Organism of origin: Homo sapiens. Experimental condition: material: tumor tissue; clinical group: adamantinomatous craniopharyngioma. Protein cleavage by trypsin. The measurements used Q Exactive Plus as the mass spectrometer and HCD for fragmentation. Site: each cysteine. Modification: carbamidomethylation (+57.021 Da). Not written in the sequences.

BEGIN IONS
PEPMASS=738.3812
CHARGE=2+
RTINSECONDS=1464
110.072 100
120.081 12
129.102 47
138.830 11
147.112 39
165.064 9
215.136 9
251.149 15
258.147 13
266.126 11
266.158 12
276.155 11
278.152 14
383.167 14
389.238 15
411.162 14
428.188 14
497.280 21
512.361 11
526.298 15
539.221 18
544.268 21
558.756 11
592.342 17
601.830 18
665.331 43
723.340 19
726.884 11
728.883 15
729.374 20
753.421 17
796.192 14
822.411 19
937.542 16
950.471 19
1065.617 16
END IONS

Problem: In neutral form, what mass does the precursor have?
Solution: Neutral mass: 1474.748 Da; formula: (m/z − 1.00728) × 2.

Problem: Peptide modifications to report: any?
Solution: Nope.

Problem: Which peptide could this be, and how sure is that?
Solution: GSEHQAIVQHLEK, probability 99%

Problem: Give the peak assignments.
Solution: 110.072 Imm-H, 129.102 y(1)-H2O, 147.112 y(1), 251.149 int(HL), 258.147 y(2)-H2O, 266.126 int(HQ), 276.155 y(2), 383.167 a(4), 389.238 y(3), 411.162 b(4), 526.298 y(4), 539.221 b(5), 544.268 b(10)++, 601.830 y(10)++, 665.331 b(12)++, 723.340 b(7), 729.374 parent-H2O++, 753.421 y(6), 822.411 b(8), 937.542 y(8), 950.471 b(9), 1065.617 y(9)

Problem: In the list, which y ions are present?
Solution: y1, y2, y3, y4, y6, y8, y9 and y10.

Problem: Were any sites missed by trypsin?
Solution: None were missed.

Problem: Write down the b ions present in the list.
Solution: b4, b5, b7, b8, b9, b10 and b12.